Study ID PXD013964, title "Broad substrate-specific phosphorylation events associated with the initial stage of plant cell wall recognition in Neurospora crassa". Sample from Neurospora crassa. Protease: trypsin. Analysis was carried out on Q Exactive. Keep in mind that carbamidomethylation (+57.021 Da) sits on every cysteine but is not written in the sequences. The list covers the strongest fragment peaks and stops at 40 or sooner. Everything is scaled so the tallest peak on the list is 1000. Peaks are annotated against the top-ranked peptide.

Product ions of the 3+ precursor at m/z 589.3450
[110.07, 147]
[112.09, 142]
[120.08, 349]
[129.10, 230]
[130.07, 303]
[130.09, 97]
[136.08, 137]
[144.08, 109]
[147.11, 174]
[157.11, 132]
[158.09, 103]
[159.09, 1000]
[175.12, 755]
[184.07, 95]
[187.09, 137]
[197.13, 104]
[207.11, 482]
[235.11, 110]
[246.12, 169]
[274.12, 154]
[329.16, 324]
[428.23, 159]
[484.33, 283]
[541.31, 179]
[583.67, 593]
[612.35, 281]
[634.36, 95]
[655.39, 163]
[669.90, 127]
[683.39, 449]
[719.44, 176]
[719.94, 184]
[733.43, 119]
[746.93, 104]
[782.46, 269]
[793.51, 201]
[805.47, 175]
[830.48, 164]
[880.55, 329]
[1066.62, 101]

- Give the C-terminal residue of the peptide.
  Residue: arginine (R).

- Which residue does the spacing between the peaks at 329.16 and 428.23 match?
  Subtraction gives 99.07, which matches the residue mass of valine (V) (99.07).

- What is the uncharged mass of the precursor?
  1765.013 Da, the result of (m/z minus 1.00728) times 3.

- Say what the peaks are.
  y1+ (175.12) | y4+ (484.33) | y12++ (669.90) | y13++ (719.44) | y15++ (805.47) | b3+ (329.16) | b4+ (428.23) | b5+ (541.31) | b6+ (612.35) | b7+ (683.39) | b14++ (746.93) | y1-H2O+ (157.11) | y1-NH3+ (158.09) | y7-NH3+ (793.51) | y8-NH3+ (880.55) | y9-NH3+ (1066.62) | a7+ (655.39) | precursor-NH3+++ (583.67) | int(WS-CO) (246.12) | int(WS) (274.12) | immonium R-NH3 (112.09) | immonium W (159.09) | y13++ 13C (719.94)

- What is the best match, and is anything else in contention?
  RGDVLAAWSGLRPLVR, 99%

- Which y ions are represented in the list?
  y1, y4, y12, y13 and y15.

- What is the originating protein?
  glycerol-3-phosphate dehydrogenase (NCU05454, F5HHQ6), residues 404 to 419.

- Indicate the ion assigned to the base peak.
  For m/z 159.09, the assignment is immonium W: the immonium ion of tryptophan.